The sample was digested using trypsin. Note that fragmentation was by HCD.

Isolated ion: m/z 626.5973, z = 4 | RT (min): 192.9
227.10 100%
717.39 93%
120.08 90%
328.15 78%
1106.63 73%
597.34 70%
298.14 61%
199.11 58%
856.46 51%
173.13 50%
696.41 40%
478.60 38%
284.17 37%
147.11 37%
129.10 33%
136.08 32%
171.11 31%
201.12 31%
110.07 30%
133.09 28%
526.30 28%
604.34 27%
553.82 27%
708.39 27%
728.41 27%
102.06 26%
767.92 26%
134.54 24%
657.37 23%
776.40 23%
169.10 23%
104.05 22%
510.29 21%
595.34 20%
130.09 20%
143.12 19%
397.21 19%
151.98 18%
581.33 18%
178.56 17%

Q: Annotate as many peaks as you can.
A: 147.11 = y1 +K, 284.17 = y2 +H, 526.30 = y4 +LE, 597.34 = y5 +A, 696.41 = y6 +V, 1106.63 = y10, 553.82 = y10++, 604.34 = y11++ +T, 717.39 = y13++ +PE, 478.60 = y13+++, 767.92 = y14++ +T, 657.37 = b6, 728.41 = b7 +A, 856.46 = b9 +AG, 129.10 = y1-H2O, 130.09 = y1-NH3, 595.34 = y11-H2O++, 708.39 = y13-H2O++, 143.12 = internal AV-CO, 169.10 = internal PA, 171.11 = internal AV, 199.11 = internal TP, 227.10 = internal PE, 298.14 = internal PEA, 328.15 = internal TPE, 397.21 = internal PEAV, 581.33 = internal PEAVLA, 102.06 = imm(E), 110.07 = imm(H), 120.08 = imm(F)

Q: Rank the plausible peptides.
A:
1. FPEAVLAAGLTPETPAEIVALEHK, 99%

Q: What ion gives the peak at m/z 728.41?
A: The peak at m/z 728.41 is assigned to b7, which represents the first 7 residues (FPEAVLA), charge 1+.